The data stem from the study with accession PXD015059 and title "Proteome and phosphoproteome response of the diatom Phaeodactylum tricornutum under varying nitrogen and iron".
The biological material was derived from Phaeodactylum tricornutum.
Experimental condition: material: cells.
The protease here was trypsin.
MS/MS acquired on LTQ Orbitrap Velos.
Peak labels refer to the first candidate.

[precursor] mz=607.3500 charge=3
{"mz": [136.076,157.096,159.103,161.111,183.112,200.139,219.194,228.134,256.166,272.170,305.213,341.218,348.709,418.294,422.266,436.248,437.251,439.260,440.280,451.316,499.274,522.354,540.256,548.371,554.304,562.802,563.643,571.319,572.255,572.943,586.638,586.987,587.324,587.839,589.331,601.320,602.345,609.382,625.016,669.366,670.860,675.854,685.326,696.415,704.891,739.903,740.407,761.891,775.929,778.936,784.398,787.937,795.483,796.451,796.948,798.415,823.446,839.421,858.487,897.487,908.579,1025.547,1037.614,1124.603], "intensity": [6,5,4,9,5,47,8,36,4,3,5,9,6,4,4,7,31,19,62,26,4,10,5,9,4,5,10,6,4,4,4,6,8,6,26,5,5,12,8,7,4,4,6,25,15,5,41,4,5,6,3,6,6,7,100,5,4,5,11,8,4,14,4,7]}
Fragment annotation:
451.316 y1
522.354 y2
609.382 y3
696.415 y4
348.709 y4^2+
795.483 y5
908.579 y6
1037.614 y7
587.839 y8^2+
669.366 y9^2+
704.891 y10^2+
740.407 y11^2+
796.948 y12^2+
228.134 b2
341.218 b3
1025.547 b9
1124.603 b10
562.802 b10^2+
787.937 y12-H2O^2+
554.304 b10-NH3^2+
200.139 a2
256.166 int(LAA)
136.076 Imm-Y
305.213 tag ion
Suggested sequence: NILAAYHELVSSAK[iTRAQ8plex]
Estimated probability: 99%
Runners-up: none close
Mods: an iTRAQ 8-plex tag on K14
Elemental formula: C75[13C]7H134N21[15N]O24
Monoisotopic mass: 1819.0147 Da
Mass error: +7.4 ppm
From protein: Uncharacterized protein (PTTT1_LOCUS21406, A0A8J9X4I2)
Position in protein: 31-44
Organism: Phaeodactylum tricornutum
Observed mass: 1819.028 Da